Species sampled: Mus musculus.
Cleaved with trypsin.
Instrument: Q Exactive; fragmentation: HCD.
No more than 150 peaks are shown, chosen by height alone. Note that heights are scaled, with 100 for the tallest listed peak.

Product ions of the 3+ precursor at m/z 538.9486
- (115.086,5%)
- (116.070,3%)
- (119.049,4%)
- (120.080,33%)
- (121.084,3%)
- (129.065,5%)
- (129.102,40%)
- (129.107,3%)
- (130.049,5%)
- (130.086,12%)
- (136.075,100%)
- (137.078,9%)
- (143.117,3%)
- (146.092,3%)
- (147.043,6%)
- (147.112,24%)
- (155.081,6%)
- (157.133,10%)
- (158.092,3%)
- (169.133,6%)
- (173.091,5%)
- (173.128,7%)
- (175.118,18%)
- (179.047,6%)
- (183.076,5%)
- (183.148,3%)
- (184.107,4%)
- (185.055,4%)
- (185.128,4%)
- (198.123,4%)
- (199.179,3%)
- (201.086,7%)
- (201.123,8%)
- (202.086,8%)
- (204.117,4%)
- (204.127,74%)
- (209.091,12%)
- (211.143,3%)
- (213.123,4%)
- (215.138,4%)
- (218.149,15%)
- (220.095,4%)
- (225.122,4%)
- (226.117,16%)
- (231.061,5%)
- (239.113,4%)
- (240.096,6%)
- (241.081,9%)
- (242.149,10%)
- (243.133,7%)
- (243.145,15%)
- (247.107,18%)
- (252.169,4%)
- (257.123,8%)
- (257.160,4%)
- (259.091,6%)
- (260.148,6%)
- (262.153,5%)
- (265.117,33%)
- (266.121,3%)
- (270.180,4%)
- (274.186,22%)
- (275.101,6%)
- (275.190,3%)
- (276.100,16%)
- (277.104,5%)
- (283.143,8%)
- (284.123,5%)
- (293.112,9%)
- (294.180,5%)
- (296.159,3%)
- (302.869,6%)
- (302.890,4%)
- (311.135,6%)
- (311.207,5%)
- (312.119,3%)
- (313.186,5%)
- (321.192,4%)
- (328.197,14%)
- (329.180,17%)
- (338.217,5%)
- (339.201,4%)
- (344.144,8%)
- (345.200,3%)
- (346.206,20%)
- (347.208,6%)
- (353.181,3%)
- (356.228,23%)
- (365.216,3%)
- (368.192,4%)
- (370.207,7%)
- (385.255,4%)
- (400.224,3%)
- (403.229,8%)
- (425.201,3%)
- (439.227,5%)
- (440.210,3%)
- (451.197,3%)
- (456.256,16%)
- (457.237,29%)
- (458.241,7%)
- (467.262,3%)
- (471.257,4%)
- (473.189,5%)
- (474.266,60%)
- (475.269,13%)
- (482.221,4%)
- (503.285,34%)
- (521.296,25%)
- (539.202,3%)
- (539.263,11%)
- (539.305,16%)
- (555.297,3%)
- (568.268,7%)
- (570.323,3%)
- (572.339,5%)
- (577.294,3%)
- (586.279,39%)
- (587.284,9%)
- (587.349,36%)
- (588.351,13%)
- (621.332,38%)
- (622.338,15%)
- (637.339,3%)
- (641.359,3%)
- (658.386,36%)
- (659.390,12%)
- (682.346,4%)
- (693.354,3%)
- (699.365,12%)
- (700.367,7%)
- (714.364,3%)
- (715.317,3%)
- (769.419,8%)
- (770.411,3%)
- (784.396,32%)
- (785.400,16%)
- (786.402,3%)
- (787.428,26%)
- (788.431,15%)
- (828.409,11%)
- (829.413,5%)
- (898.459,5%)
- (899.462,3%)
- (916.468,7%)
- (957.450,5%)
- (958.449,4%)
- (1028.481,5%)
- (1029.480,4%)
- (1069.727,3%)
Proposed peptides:
1. NKLN(+0.98)DLEEALQQAK, 99%
Mods: deamidation on N4
Elemental formula: C68H115N19O26
Mass error: -1.3 ppm
Intensity explained: 42%
Bond coverage: 12 of 13
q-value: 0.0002
Source protein: Keratin, type II cytoskeletal 2 epidermal (KRT2, P35908)
Measured neutral mass: 1613.824 Da
Order taken from the database: N1-K2
Assigned peaks:
y1-H2O 129.102
y1-NH3 130.086
y1 147.112
y2-NH3 201.123
y2 218.149
b2-NH3 226.117
b2 243.145
y5++ 294.180
internal ALQ 313.186
y3-H2O 328.197
y3-NH3 329.180
b3-H2O 338.217
b3-NH3 339.201
internal LN(+0.98)D 344.144
y3 346.206
y3 13C 347.208
b3 356.228
internal LQQ 370.207
y4-H2O 456.256
y4-NH3 457.237
y4-NH3 13C 458.241
b4 471.257
internal N(+0.98)DLE 473.189
y4 474.266
y4 13C 475.269
b5-H2O 568.268
y5-NH3 570.323
b5 586.279
b5 13C 587.284
y5 587.349
y5 13C 588.351
y6-NH3 641.359
y6 658.386
y6 13C 659.390
b6-NH3 682.346
b6 699.365
b6 13C 700.367
y7-H2O 769.419
y7-NH3 770.411
y7 787.428
y7 13C 788.431
b7 828.409
b7 13C 829.413
y8-H2O 898.459
y8-H2O 13C 899.462
y8 916.468
b8 957.450
b8 13C 958.449
b9 1028.481
b9 13C 1029.480